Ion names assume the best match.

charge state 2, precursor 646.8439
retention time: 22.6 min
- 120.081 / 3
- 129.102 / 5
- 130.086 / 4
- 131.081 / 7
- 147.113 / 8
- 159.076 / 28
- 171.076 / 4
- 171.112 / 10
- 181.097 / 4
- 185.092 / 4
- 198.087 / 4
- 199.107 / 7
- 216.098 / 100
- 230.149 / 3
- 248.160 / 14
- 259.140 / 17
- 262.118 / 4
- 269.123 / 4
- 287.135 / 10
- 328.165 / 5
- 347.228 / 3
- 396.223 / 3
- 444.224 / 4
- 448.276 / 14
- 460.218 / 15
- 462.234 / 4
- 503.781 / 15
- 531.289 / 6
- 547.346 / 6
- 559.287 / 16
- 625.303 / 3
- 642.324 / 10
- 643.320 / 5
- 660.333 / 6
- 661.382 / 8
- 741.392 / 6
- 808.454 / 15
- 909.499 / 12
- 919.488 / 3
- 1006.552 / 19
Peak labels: 147.113 = y1 +K, 248.160 = y2 +T, 347.228 = y3 +V, 448.276 = y4 +T, 547.346 = y5 +V, 661.382 = y6 +N, 808.454 = y7 +F, 909.499 = y8 +T, 1006.552 = y9 +P, 503.781 = y9²⁺, 159.076 = b2 +TG, 216.098 = b3 +G, 287.135 = b4 +A, 129.102 = y1-H2O, 130.086 = y1-NH3, 230.149 = y2-H2O, 198.087 = b3-H2O, 269.123 = b4-H2O, 131.081 = a2, 259.140 = a4, 171.112 = PT-CO internal, 181.097 = PT-H2O internal, 199.107 = PT internal, 262.118 = FN internal, 460.218 = PTFN internal, 462.234 = TFNV internal, 559.287 = PTFNV internal, 660.333 = PTFNVT internal, 120.081 = imm(F)
Ranked matches:
#1 TGGAPTFNVTVTK | firm
Monoisotopic mass: 1291.6772 Da
Error: -3.1 ppm
Cleavages seen: 11 of 12
Source protein: Profilin-1 (PFN1, P07737)
Precursor neutral mass: 1291.673 Da

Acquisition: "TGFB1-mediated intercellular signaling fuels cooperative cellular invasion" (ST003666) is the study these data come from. Taxonomy: Homo sapiens. The sample: material: conditioned medium; strain: follower subpopulation. Enzyme used for proteolysis: trypsin. MS instrument: Thermo Orbitrap Fusion Lumos Tribrid | fragmentation: HCD.